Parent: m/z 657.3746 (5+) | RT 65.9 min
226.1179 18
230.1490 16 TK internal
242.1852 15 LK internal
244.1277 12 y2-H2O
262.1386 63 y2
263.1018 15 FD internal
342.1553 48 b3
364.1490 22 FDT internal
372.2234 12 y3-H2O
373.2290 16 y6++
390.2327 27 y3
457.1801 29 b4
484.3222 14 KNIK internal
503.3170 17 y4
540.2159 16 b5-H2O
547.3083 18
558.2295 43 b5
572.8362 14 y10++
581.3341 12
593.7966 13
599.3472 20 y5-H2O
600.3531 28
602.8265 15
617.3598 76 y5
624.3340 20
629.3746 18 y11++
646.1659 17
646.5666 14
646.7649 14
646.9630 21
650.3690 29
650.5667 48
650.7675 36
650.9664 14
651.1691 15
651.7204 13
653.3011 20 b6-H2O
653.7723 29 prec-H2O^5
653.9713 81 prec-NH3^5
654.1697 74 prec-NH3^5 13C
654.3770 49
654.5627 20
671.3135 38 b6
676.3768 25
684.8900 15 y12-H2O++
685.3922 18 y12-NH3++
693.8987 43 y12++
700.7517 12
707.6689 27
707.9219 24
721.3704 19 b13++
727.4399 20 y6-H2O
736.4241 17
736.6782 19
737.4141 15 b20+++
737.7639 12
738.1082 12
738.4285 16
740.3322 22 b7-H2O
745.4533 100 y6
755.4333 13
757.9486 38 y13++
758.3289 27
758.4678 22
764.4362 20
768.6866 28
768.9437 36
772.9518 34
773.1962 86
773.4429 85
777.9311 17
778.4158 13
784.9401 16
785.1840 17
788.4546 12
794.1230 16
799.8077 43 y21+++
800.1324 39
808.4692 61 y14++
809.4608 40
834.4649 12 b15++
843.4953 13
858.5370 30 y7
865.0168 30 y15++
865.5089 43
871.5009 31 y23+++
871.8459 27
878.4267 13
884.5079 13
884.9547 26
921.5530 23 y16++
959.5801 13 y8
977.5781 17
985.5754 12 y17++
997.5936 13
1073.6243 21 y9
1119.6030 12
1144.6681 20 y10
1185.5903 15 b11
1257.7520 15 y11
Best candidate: GHFDTLSKGELKQLLTKELANTIKNIKDK, confident, 99%
Modifications: none; Elemental formula: C146H248N40O45; Error: +0.6 ppm; Explained intensity: 51%; Protein: Protein S100-A12 (S100A12, P80511); Taxon: Homo sapiens; Order not shown by the fragments: G1-F3, S7-K8, G9-L11, D28-K29

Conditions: Derived from Homo sapiens. Proteins were digested with trypsin. Fragmentation: HCD.